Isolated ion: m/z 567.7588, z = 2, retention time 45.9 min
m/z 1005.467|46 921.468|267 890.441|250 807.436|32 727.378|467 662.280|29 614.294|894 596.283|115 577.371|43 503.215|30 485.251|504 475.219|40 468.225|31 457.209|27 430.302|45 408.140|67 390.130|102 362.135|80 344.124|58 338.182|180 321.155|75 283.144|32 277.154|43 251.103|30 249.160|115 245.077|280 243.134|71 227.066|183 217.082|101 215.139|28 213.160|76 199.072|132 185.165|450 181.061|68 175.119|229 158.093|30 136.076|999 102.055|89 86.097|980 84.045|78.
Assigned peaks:
imm Y: 136.08
imm L/I: 86.10
y4: 614.29
y3: 485.25
y5: 727.38
b2: 245.08
y6: 890.44
y1: 175.12
b2-H2O: 227.07
y2: 338.18
YL-CO internal: 249.16
y4-H2O: 596.28
b3-H2O: 390.13
a2: 217.08
a1: 102.06
imm E-H2O: 84.05
y2-NH3: 321.16
LE internal: 243.13
b3: 408.14
y7: 1005.47
YL internal: 277.15
y3-NH3: 468.23
y1-NH3: 158.09
b4-H2O: 503.22
LE-CO internal: 215.14
Rank 1: EDYLEFYR - 99%
Modified residues: none | Elemental formula: C53H71N11O17 | Theoretical neutral mass: 1133.5029 Da | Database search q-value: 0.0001 | Species: Synechocystis sp. | Neutral mass: 1133.503 Da | Order taken from the database: none

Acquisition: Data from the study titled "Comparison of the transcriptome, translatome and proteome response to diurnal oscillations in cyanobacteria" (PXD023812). In terms of species, the sample is from Synechocystis sp. PCC 6803 substr. GT-I. Sample details: strain: PCC 6803 substrain GT-I; material: cells; medium: BG-11; setting: turbidostat photobioreactor, artificial day-night light regime, 7% CO2. Digestion enzyme: trypsin. Peptides were fragmented with HCD and the spectra were recorded on Q Exactive HF.